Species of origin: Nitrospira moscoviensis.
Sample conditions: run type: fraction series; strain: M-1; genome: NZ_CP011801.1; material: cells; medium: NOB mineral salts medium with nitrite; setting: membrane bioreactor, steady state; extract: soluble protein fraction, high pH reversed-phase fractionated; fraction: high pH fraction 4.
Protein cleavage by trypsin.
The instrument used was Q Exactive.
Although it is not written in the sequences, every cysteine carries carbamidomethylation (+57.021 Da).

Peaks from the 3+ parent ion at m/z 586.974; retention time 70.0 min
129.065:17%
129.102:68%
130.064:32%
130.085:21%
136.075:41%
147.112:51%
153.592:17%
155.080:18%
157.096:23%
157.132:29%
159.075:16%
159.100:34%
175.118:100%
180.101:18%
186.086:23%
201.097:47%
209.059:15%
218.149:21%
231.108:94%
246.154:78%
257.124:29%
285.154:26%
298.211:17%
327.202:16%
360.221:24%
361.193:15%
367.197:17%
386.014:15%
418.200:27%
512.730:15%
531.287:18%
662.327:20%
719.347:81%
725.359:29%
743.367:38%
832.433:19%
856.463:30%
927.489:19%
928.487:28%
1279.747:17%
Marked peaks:
ion	m/z
y1	175.118
y2	246.154
y4	418.200
y5	531.287
y6	662.327
y7	719.347
y8	832.433
b7	743.367
b9	927.489
b7-H2O	725.359
int. IAL	298.211
Candidates:
#1 AVREDATIALGMIGDAR, probability 0.99
Molecular formula: C73H127N23O25S
Intensity explained: 35%
Protein match: HEAT repeat domain-containing protein (NITMOv2_4500, A0A0K2GJ22)
Taxon: Nitrospira moscoviensis
Neutral mass: 1757.900 Da
Residues whose order the peaks leave open: A1-T7, I8-A9, G14-D15